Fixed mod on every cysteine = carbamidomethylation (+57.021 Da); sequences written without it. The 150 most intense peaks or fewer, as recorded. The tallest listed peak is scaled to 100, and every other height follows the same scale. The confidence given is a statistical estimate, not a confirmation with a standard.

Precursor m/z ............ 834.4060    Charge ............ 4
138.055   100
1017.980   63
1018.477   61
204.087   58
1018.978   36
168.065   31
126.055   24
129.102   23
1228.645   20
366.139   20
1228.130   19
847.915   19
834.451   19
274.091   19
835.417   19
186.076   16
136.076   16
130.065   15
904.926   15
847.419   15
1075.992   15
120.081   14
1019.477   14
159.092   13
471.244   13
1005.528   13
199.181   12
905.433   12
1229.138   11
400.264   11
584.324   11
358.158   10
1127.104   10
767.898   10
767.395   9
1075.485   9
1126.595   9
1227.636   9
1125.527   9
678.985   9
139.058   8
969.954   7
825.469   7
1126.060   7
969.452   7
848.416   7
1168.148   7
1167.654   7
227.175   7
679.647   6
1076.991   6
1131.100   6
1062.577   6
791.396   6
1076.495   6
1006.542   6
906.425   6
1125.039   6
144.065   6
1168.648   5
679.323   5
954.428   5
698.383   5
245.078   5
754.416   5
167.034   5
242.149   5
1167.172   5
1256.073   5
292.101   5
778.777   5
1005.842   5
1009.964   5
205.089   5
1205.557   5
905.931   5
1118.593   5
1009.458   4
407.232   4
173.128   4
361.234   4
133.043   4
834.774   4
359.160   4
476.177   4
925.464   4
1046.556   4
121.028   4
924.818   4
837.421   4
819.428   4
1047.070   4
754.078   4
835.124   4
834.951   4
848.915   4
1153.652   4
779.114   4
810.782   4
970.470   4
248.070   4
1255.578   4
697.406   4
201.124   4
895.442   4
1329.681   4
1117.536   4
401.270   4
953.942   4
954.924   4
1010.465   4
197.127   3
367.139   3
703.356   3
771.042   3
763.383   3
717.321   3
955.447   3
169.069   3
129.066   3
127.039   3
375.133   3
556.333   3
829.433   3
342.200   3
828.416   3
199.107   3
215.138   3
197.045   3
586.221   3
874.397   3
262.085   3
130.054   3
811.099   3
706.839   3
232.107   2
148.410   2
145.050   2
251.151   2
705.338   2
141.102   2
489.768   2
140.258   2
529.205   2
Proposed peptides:
* ILDELLQTCVDPEDCPVCEVAGRRFASGK: high, 90%
Formula: C140H228N40O48S3
Calculated monoisotopic mass: 3333.5792 Da
Bonds covered: 13 of 28
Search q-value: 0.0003
Protein match: von Willebrand factor (VWF, P04275)
Protein positions: 1182-1210
Taxon: Homo sapiens
Neutral mass: 3333.595 Da
Residues the ladder does not order: T8-C9, P16-K29
Labelled peaks:
mz,ion
120.081,immonium F
129.102,y1-18
133.043,immonium C(cam)
199.181,a2
227.175,b2
342.200,b3
358.158,LDE internal
359.160,LDE internal isotope
375.133,CVD internal
471.244,b4
476.177,TCVD internal
556.333,a5
584.324,b5
678.985,y18^3
679.323,y18^3 isotope
697.406,b6
717.321,y19^3
767.395,y14^2
767.898,y14^2 isotope
825.469,b7
847.419,y15^2
847.915,y15^2 isotope
848.416,y15^2 2nd isotope
848.915,y15^2 3rd isotope
904.926,y16^2
905.433,y16^2 isotope
905.931,y16^2 2nd isotope
906.425,y16^2 3rd isotope
955.447,y25^3
969.452,y17^2
969.954,y17^2 isotope
1009.458,y18-17^2
1009.964,y18-17^2 isotope
1010.465,y18-17^2 2nd isotope
1017.980,y18^2
1018.477,y18^2 isotope
1018.978,y18^2 2nd isotope
1019.477,y18^2 3rd isotope
1075.485,y19^2
1075.992,y19^2 isotope
1076.495,y19^2 2nd isotope
1076.991,y19^2 3rd isotope
1125.039,y20^2
1255.578,y22^2
1256.073,y22^2 isotope

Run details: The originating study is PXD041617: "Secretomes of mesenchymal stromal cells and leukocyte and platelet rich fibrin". Sample origin: Homo sapiens. Conditions of this sample: material: L-PRF conditioned medium; extract: conditioned medium, 3 kDa ultrafiltration. Proteins were digested with trypsin. Acquired on LTQ Orbitrap Elite with HCD.